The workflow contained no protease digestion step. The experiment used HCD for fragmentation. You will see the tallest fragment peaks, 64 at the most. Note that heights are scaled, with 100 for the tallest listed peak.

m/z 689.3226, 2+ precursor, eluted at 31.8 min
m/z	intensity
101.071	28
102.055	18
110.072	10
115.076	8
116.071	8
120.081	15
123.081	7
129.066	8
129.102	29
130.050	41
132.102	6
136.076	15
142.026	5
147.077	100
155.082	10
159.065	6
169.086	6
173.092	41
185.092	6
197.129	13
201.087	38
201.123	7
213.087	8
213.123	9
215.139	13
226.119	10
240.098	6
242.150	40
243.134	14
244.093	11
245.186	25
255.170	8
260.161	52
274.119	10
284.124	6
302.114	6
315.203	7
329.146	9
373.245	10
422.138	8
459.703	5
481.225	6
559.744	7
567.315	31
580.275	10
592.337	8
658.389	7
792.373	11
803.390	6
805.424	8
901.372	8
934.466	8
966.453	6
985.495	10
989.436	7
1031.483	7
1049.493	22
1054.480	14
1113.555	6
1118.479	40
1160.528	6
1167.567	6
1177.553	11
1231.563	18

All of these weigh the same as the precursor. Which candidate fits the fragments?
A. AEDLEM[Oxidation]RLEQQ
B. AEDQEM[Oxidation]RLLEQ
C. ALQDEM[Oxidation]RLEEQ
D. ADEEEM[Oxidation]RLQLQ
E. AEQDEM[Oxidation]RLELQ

Answer: E
The matched b and y ions number 4 for A, 8 for B, 2 for C, 5 for D and 13 for E.

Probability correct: 0.99
Fragment annotation: 101.071 (Imm-Q), 102.055 (Imm-E), 129.066 (y1-H2O), 130.050 (y1-NH3), 147.077 (y1), 173.092 (a2), 201.087 (b2), 242.150 (y2-H2O), 243.134 (y2-NH3), 244.093 (int(QD)), 260.161 (y2), 329.146 (b3), 559.744 (b9++), 580.275 (y9-H2O++), 658.389 (y5), 805.424 (y6), 934.466 (y7), 985.495 (y8-CH4SO), 989.436 (b8), 1031.483 (y8-H2O), 1049.493 (y8), 1054.480 (b9-CH4SO), 1113.555 (y9-CH4SO), 1118.479 (b9), 1160.528 (y9-NH3), 1167.567 (b10-CH4SO), 1177.553 (y9), 1231.563 (b10)